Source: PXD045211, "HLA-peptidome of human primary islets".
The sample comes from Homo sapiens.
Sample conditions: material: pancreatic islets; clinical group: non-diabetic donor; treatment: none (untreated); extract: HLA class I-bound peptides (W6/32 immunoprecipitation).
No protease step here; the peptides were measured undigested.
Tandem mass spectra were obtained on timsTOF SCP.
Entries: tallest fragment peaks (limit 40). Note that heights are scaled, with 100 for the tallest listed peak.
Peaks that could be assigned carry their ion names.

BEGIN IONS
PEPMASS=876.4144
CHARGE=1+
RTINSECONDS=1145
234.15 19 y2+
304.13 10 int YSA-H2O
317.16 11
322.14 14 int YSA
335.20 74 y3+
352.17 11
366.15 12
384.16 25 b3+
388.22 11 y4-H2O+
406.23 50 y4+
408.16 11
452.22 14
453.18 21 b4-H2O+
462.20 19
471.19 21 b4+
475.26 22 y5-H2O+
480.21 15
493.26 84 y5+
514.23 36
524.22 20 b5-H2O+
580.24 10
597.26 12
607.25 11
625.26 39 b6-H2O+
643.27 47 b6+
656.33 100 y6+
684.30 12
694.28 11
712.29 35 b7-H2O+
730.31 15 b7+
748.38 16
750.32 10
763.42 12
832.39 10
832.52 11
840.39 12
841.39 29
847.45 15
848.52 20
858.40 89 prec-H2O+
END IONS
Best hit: GYYSATSK
Confidence in the match: confident, 99%
PTMs: none
Molecular formula: C39H57N9O14
Calculated mass: 875.4025 Da
Explained intensity: 69%
Bonds covered: 6 of 7
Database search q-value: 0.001
Source protein: Constitutive coactivator of PPAR-gamma-like protein 1 (FAM120A, Q9NZB2)
Residues: 326-333
Species: Homo sapiens
Measured neutral mass: 875.407 Da
Residues the ladder does not order: G1-Y2